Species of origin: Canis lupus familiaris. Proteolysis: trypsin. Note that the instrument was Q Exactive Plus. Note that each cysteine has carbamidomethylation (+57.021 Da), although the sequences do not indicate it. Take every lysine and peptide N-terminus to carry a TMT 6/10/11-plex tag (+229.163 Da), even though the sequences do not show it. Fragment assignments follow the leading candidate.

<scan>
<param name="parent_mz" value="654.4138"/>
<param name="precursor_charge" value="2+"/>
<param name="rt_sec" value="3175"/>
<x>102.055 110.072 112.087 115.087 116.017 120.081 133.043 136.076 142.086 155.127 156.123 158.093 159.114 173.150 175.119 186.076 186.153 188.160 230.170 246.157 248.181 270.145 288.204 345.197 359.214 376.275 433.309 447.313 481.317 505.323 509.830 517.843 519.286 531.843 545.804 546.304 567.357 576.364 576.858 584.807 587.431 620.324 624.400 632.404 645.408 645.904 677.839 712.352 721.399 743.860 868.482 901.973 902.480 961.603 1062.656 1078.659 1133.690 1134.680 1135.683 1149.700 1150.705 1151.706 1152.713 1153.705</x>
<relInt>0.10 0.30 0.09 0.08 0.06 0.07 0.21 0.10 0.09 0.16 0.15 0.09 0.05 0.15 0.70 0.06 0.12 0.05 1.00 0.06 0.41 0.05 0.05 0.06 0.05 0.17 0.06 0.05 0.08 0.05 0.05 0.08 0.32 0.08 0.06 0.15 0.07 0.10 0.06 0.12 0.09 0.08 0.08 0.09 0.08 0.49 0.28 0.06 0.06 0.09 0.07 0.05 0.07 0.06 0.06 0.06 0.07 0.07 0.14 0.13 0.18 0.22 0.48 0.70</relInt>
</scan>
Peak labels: 175.12 -> y1 +R, 246.16 -> y2 +A, 721.40 -> y6, 587.43 -> b1 +K, 481.32 -> b4++ +FLN, 1062.66 -> b5 +T, 531.84 -> b5++, 1133.69 -> b6 +A, 567.36 -> b6++, 158.09 -> y1-NH3, 645.41 -> p-H2O++, 645.90 -> p-NH3++, 112.09 -> imm R-NH3, 120.08 -> imm F, 230.17 -> tag ion
Top hit: KFLNTAR - 75%
Neutral mass: 1306.813 Da